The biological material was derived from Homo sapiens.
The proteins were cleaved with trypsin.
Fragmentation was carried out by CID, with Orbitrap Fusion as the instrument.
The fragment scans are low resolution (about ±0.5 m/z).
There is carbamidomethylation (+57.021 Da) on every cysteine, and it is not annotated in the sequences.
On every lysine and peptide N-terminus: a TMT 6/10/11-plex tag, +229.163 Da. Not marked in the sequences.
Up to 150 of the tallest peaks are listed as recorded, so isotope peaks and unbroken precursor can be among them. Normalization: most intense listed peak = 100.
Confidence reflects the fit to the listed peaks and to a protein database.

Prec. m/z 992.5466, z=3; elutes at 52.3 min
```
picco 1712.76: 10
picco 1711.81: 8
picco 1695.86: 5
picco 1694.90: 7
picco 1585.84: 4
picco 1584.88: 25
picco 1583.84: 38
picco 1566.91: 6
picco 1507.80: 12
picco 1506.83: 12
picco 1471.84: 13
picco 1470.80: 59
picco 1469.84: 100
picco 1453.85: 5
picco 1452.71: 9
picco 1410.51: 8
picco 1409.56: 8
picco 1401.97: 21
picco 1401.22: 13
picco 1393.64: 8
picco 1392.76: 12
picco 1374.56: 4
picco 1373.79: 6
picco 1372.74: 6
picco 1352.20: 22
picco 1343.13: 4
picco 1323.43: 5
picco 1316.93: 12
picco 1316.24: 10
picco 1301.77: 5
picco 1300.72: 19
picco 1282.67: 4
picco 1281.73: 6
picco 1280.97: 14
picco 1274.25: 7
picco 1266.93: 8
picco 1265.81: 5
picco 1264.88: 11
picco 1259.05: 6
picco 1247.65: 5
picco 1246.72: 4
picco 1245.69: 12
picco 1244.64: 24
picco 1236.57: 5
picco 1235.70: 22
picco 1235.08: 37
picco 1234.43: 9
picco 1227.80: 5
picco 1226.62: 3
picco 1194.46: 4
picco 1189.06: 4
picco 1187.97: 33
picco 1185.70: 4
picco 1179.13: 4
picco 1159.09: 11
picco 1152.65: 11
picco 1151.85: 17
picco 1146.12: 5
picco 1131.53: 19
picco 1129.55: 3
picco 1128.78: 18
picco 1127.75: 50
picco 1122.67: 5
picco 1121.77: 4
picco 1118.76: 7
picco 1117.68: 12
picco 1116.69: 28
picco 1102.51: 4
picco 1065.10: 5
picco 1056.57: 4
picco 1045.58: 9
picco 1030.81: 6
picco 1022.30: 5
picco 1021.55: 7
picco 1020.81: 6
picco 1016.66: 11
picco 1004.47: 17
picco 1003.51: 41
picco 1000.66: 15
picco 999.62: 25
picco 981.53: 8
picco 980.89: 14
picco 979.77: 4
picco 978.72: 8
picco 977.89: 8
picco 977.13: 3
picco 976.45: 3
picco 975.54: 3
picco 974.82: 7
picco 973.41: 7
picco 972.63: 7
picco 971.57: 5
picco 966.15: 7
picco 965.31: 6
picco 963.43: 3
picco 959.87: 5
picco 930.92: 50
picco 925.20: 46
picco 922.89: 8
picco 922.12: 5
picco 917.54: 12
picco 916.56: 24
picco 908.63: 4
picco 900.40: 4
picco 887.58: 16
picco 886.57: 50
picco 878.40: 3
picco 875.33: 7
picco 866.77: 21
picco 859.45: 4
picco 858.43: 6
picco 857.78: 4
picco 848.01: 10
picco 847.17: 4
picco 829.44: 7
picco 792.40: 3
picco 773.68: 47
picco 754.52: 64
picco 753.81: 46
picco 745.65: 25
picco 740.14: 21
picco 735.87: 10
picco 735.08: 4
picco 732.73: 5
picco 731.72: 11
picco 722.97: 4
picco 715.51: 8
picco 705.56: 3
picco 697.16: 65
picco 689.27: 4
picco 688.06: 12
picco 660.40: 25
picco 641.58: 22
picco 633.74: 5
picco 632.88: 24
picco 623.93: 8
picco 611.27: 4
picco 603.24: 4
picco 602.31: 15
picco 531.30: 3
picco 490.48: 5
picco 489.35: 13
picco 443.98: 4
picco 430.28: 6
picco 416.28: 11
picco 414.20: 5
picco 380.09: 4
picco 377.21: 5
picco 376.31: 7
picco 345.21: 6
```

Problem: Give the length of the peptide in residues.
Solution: Residues: 24.

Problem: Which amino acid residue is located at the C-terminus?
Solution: It is arginine (R).

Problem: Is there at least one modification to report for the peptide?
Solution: No modifications to list.

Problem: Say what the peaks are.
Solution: 1469.84: y13, 697.16: b10 2+, 1470.80: y13 isotope, 886.57: b6, 1127.75: b8, 930.92: b14 2+, 773.68: b5, 925.20: y16 2+, 753.81: b11 2+, 1003.51: y9, 1583.84: y14, 1187.97: b19 2+, 1116.69: y10, 999.62: b7, 660.40: b4, 1584.88: y14 isotope, 916.56: y8, 632.88: b9 2+, 1244.64: y11, 1352.20: b22 2+, 866.77: b13 2+, 1131.53: b18 2+, 1128.78: b8 isotope, 1004.47: y9 isotope, 887.58: b6 isotope, 1000.66: b7 isotope, 602.31: y5, 1280.97: b20 2+, 1401.22: b23 2+, 1245.69: y11 isotope, 1507.80: b11 isotope, 1117.68: y10 isotope, 1506.83: b11, 917.54: y8 isotope, 1264.88: b9 or y22-H2O 2+, 1159.09: y20 2+, 416.28: y4, 1712.76: y15 isotope, 735.87: y13 2+, 1316.24: b21 2+, 1045.58: y18 2+, 715.51: y6, 1711.81: y15, 829.44: y7, 1372.74: y12, 430.28: b2, 1373.79: y12 isotope, 345.21: y3, 1323.43: y23 2+, 603.24: y5 isotope, 531.30: b3, 792.40: y14 2+

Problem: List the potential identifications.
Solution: TVTELILQHQNPQQLSSNLWAAVR
Confidence in the match: secure, 99%

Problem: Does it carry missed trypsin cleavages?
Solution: No.

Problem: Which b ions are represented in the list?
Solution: b2, b3, b4, b5, b6, b7, b8, b9, b10, b11, b13, b14, b18, b19, b20, b21, b22 and b23.

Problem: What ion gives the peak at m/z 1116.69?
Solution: The identity of the m/z 1116.69 peak is y10: the last 10 residues (LSSNLWAAVR), charge 1+.

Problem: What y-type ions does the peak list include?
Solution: y3, y4, y5, y6, y7, y8, y9, y10, y11, y12, y13, y14, y15, y16, y18, y20 and y23.